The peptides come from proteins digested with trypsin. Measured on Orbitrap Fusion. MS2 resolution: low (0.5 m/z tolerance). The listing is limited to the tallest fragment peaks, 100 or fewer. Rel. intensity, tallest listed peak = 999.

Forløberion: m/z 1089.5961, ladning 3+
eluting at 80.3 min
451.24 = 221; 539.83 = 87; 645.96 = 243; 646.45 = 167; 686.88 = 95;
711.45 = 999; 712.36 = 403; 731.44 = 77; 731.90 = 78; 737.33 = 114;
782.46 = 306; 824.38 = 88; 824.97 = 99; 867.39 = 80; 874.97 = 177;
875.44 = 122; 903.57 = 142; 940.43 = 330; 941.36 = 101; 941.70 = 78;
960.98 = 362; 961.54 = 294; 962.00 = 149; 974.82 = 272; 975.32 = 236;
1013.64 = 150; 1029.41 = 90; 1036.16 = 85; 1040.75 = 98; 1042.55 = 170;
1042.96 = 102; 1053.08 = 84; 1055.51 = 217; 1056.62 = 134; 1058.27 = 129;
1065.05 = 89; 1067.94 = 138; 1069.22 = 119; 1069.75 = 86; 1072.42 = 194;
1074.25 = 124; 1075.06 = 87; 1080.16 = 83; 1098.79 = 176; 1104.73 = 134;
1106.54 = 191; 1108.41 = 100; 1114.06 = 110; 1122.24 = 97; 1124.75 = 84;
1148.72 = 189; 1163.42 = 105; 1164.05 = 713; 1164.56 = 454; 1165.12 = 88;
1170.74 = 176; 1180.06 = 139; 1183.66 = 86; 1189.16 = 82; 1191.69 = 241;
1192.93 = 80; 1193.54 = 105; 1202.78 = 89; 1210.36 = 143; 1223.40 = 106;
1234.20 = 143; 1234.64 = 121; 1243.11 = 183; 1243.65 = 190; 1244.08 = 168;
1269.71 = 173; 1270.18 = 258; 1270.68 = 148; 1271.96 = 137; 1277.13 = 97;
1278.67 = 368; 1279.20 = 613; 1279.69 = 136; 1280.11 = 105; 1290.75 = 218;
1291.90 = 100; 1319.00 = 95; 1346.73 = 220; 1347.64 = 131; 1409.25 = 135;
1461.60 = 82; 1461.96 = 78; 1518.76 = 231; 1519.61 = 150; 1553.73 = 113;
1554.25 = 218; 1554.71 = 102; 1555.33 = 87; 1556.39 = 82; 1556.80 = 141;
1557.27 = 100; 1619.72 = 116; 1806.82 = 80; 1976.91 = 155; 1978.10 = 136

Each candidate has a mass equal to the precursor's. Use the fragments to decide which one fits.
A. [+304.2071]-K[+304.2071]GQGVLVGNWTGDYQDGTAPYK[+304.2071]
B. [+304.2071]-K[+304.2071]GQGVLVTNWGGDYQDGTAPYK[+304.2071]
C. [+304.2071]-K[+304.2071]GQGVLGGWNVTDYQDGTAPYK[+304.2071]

A
Matched fragment ions of the b and y series: 27 for A, 25 for B and 20 for C.

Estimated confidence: very high
Fragment annotation:
mz,ion
451.24,y1
711.45,y3
782.46,y4
940.43,y6
1055.51,y7
1183.66,y8
1346.73,y9
1461.60,y10
1518.76,y11
1619.72,y12
1976.91,y15
539.83,b5²⁺
1191.69,b6
1290.75,b7
645.96,b7²⁺
1461.96,b9
874.97,b11²⁺
1042.55,b14²⁺
1106.54,b15²⁺
1164.05,b16²⁺
1243.65,b18²⁺
1278.67,b19²⁺
1234.20,b18-H2O²⁺
1269.71,b19-H2O²⁺
903.57,y13²⁺ or b12²⁺
961.54,b4-H2O or b13²⁺
712.36,y3 M+1
941.36,y6 M+1
1056.62,y7 M+1
1291.90,b7 M+1
1347.64,y9 M+1
1519.61,y11 M+1
1978.10,y15 M+1